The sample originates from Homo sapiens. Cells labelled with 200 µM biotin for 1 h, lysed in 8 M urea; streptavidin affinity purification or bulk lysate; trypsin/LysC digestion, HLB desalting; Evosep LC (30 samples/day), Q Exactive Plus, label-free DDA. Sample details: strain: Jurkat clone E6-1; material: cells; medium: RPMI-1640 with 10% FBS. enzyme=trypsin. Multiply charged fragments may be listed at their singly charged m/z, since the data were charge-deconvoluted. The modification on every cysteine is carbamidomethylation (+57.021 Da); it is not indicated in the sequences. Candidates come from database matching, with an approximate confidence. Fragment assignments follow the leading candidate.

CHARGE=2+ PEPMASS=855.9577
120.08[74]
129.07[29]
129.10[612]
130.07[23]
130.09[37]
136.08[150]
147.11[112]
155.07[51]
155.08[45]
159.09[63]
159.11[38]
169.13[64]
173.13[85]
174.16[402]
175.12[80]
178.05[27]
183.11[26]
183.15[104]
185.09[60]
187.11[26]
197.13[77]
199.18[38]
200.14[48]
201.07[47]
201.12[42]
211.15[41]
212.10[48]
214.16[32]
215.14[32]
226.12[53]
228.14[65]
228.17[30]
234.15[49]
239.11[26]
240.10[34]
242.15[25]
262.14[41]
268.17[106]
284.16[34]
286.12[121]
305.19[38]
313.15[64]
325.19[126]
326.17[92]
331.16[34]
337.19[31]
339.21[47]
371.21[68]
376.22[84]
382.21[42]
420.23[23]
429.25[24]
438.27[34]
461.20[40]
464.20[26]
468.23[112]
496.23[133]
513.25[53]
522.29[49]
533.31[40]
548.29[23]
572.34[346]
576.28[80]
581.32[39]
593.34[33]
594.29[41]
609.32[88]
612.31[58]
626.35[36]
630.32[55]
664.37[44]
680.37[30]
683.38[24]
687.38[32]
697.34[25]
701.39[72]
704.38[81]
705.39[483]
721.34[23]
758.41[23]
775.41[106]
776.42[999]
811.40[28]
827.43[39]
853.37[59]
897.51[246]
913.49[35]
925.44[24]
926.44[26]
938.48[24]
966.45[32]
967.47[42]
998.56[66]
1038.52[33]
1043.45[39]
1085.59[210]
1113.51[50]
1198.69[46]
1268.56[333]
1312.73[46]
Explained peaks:
129.10 → y1-H2O
572.34 → y6
897.51 → y9
1085.59 → y11
496.23 → b5-NH3
325.19 → int(PLN)
286.12 → b3
147.11 → y1
268.17 → int(GPL)
326.17 → int(PVE)
609.32 → b6-NH3
376.22 → y4
701.39 → y7
998.56 → y10
513.25 → b5
234.15 → y2
522.29 → int(PVEPV)
339.21 → int(PVAA)
1198.69 → y12
1312.73 → y13
382.21 → int(GPLN)
305.19 → y3
130.09 → y1-NH3
626.35 → b6
438.27 → int(PLNI)
242.15 → int(VAA)
683.38 → y7-H2O
Candidate sequences:
1) MGPLNISTPVEPVAASK, 0.99
Calculated monoisotopic mass: 1709.9022 Da
Precursor error: -0.8 ppm
Explained intensity: 35%
Backbone bonds with an ion: 12 of 16
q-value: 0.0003
Protein match: Ubiquitin carboxyl-terminal hydrolase 8 (USP8, P40818)
Order not shown by the fragments: M1-P3, P9-V10, P12-V13